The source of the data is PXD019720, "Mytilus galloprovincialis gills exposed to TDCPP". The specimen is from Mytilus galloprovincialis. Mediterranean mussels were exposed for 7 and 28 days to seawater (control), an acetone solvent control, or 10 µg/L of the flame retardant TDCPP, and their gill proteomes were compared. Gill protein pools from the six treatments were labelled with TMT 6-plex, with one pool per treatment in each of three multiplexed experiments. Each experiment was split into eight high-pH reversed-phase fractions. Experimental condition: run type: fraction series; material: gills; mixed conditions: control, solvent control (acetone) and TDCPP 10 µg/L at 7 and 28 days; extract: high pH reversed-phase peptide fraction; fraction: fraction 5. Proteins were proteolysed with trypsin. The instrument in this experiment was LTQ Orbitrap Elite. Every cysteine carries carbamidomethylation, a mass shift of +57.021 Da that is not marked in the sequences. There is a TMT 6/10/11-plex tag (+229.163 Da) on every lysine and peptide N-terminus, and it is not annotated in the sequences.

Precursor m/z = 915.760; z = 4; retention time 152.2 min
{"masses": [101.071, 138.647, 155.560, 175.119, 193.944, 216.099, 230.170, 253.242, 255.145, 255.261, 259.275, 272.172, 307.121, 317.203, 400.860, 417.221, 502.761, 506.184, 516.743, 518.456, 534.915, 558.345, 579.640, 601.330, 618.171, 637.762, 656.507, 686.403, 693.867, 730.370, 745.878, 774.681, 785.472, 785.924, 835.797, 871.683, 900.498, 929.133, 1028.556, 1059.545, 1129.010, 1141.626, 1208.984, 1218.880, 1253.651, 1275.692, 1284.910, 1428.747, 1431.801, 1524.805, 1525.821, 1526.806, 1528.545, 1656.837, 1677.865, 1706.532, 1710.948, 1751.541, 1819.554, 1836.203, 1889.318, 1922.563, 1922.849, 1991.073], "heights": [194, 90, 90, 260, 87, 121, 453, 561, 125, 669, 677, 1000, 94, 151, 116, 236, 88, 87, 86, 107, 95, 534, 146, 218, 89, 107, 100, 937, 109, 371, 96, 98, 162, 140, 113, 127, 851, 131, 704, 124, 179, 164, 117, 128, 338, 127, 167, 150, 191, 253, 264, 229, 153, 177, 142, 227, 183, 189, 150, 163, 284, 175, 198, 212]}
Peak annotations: y_1 175.119 | y_3 417.221 | y_10 1431.801 | b_1 317.203 | b_3 558.345 | b_4 686.403 | b_5 785.472 | b_6 900.498 | b_7 1028.556 | b_11 1428.747 | b_12-17 1524.805 | Imm-Q 101.071 | intact tag 230.170 | b_12-17 M+1 1525.821
Sequence: SQLQVDQLTADLNSEKTVTQKLDNQR, probability 90%
Theoretical neutral mass: 3659.0099 Da
Cleavages seen: 10 of 25
Precursor neutral mass: 3659.011 Da